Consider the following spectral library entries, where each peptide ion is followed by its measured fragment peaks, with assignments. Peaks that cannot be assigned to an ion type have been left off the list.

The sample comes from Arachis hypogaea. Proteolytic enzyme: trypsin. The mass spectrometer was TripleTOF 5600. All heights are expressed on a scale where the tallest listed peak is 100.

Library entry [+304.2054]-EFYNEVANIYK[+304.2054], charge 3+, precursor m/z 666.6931
- 136.076 45 Imm-Y
- 305.212 46 intact tag
- 434.252 49 b_1+
- 451.316 100 y_1+
- 581.334 23 b_2+
- 614.393 48 y_2+
- 744.372 38 b_3+
- 858.427 35 b_4+
- 987.475 61 b_5+
- 1086.531 22 b_6+
How sure: confident, 99%